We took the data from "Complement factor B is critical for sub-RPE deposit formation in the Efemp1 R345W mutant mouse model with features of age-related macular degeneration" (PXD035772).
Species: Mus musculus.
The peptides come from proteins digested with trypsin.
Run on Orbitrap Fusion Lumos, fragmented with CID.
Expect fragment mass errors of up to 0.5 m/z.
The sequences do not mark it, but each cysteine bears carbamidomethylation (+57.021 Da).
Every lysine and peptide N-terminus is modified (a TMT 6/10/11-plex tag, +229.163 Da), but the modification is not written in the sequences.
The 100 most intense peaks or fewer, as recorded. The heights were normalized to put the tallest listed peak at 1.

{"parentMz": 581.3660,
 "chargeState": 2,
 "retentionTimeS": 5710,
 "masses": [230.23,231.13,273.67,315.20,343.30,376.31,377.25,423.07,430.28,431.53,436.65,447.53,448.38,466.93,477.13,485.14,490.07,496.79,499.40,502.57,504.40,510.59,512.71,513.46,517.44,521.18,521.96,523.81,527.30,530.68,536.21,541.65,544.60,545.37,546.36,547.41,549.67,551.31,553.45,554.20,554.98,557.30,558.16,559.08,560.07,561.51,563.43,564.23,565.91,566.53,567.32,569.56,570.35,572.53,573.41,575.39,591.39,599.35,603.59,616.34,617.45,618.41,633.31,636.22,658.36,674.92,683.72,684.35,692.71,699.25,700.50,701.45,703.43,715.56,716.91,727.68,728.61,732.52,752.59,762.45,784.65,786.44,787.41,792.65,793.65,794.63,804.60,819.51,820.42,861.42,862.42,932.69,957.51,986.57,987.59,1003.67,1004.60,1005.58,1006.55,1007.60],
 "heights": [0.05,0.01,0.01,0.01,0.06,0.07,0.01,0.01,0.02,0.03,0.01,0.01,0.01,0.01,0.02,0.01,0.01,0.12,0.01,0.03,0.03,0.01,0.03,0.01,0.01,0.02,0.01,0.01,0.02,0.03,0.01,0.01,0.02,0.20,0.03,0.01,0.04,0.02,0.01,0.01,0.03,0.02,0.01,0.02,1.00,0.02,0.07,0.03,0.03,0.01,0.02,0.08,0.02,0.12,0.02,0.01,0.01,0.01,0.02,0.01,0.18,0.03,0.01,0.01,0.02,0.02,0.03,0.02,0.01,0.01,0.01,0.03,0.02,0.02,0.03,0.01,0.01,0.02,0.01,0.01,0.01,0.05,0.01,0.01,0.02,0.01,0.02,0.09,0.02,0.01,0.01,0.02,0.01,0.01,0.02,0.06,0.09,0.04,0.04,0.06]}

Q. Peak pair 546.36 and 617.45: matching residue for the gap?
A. The peaks are 71.09 apart, matching alanine (A) with residue mass 71.04.

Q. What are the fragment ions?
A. y1 (376.31); y3 (546.36); y4 (617.45); y5 (732.52); y6 (819.51); b1 (343.30); b3 (545.37); b6 (786.44); precursor-H2O(2+) (572.53); y1 M+1 (377.25); y3 M+1 (547.41); y4 M+1 (618.41); b6 M+1 (787.41); y6 M+1 (820.42)

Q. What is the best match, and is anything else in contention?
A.
1) LSDAVAK, probability 0.95

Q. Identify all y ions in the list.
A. y1, y3, y4, y5 and y6.